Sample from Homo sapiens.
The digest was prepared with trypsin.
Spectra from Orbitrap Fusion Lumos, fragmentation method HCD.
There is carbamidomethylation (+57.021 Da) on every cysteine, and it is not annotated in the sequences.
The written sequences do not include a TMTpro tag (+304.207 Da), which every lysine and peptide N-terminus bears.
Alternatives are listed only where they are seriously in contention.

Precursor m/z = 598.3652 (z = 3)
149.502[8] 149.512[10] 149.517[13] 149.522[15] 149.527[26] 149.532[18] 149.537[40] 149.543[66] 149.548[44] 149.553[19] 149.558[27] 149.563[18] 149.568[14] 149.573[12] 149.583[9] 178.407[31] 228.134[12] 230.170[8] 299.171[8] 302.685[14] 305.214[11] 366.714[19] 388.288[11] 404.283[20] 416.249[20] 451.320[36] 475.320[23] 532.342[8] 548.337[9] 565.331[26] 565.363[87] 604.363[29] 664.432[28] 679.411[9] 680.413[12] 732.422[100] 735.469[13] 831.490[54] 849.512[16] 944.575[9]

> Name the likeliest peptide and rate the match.
VAEQVLNAVNK
Reliability: 0.99

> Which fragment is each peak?
732.422: b4
565.363: y2
831.490: b5
451.320: y1
604.363: b3
664.432: y3
475.320: b2
404.283: b1
849.512: y5
735.469: y4
228.134: int(QV)
305.214: tag ion
944.575: b6
548.337: y2-NH3
299.171: int(LNA)

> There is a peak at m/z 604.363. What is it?
m/z 604.363 is labelled b3, which refers to the first 3 residues (VAE), charge 1+.